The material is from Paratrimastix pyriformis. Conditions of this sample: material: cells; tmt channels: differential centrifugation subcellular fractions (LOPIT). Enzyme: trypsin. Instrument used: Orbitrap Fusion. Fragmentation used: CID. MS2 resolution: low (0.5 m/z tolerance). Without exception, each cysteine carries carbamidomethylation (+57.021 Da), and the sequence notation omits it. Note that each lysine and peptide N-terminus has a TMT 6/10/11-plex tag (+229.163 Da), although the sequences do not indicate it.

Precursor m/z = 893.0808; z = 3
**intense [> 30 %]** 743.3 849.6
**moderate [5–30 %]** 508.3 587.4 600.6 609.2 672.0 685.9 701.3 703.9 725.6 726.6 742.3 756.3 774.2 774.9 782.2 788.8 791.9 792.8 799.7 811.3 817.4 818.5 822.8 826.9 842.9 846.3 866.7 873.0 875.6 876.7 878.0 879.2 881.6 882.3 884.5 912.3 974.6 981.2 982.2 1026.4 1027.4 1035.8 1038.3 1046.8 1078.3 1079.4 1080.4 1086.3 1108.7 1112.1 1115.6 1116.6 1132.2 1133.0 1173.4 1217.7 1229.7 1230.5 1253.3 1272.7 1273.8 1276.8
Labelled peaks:
* 508.3 = y4+
* 609.2 = y5+
* 756.3 = y6+
* 884.5 = y7+
* 1272.7 = b9+
ID: QNPENTIFVQM[Oxidation]MDQFTSMDR - 0.65; QNPENTIFVQMM[Oxidation]DQFTSMDR - 0.25
The fragments leave the site open.